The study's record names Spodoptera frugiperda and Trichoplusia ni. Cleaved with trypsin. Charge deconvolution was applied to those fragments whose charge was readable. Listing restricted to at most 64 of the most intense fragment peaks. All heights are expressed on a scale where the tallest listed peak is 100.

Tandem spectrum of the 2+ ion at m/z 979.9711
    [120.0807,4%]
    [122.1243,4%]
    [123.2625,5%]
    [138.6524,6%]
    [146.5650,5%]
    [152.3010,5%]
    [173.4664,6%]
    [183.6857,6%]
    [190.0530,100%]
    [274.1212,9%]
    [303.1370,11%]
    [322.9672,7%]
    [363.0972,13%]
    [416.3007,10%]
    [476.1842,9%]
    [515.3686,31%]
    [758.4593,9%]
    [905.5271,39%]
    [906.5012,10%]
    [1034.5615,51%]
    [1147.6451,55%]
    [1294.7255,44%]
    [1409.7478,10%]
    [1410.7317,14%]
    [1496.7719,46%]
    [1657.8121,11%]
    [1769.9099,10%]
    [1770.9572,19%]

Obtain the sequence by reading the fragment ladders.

At charge 2+, a precursor m/z of 979.9711 gives a neutral mass of 1957.928 Da.

Starting from water plus a proton (19.018), the y series reads from the C-terminus:
y(n) 416.3007: +397.2829 = unidentified residues
y(n) 515.3686: +99.0679 = V
y(n) 758.4593: +243.0907 = possibly D + Q, or E + N, or G + W (order not shown)
y(n) 905.5271: +147.0678 = F
y(n) 1034.5615: +129.0344 = E
y(n) 1147.6451: +113.0836 = L/I
y(n) 1294.7255: +147.0804 = F
y(n) 1409.7478: +115.0223 = D
y(n) 1496.7719: +87.0241 = S
What is left from the last y ion to MH+: 462.16 = unidentified residues

Series: b; read from: N-terminus; start: a proton (1.007):
b1 190.0530: +189.0457 = M(+15.99) with the terminal +42.01
b2 303.1370: +113.0840 = L/I

Between the cleavages of b 303.1370 and y 1496.7719, by the precursor mass: 160.03 = C(+57.02)

Result: [Acetyl]-M[Oxidation]LC[Carbamidomethyl]SDFLEF(243.0907 Da)V(397.2829 Da), incomplete where a mass is shown. Each L may be isoleucine.

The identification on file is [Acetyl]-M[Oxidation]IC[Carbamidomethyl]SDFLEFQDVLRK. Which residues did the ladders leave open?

- QD: calculated 243.086, observed 243.0907
- LRK: calculated 397.280, observed 397.2829
Whole peptide: calculated 1957.928 Da, measured 1957.928.

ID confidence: secure
Identified fragments:
mz,ion
190.0530,b1
1147.6451,y9
1034.5615,y8
1496.7719,y12
1294.7255,y10
905.5271,y7
515.3686,y4
363.0972,int(C[Carbamidomethyl]SD)
303.1370,b2
1409.7478,y11
416.3007,y3
1769.9099,y14
476.1842,int(IC[Carbamidomethyl]SD)
758.4593,y6
274.1212,int(IC[Carbamidomethyl])
120.0807,immonium F